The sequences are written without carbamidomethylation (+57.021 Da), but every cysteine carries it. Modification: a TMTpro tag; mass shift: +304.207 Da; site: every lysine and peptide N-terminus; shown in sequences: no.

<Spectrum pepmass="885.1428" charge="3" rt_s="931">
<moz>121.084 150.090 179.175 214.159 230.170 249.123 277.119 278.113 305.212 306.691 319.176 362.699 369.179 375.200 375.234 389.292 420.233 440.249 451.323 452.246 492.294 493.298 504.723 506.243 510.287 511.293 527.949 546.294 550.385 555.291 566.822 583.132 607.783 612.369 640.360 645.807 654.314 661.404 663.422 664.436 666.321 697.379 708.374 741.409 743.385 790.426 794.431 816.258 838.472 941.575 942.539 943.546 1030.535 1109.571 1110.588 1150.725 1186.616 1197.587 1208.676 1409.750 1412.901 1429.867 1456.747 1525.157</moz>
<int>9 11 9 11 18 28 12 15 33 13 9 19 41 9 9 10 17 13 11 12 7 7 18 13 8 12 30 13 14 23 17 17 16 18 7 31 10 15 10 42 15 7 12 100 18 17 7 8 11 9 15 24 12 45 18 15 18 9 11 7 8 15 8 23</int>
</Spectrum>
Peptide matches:
* TSFTPVGDVFELNFMNVK | near certain
PTMs: only the fixed ones; Theoretical neutral mass: 2652.4119 Da; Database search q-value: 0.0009; Source protein: Dolichyl-diphosphooligosaccharide--protein glycosyltransferase subunit 2 (RPN2, P04844); Position in protein: 323-340; Organism: Homo sapiens; Residues whose order the peaks leave open: T1-S2, V6-D8, V9-N13, F14-M15
Ions assigned: 451.323 y1 | 550.385 y2 | 664.436 y3 | 942.539 y5 | 493.298 b2 | 640.360 b3 | 741.409 b4 | 838.472 b5 | 1109.571 b8 | 612.369 a3 | 369.179 PVGD internal | 375.200 LNF internal | 506.243 LNFM internal | 305.212 cleaved tag

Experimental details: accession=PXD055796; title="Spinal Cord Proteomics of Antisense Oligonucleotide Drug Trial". The sample originates from Homo sapiens. The sample: run type: fraction series; material: spinal cord tissue; extract: high-pH reversed-phase peptide fraction; fraction: 23. Enzyme used for proteolysis: trypsin. Note that the data were acquired on Orbitrap Astral with HCD fragmentation.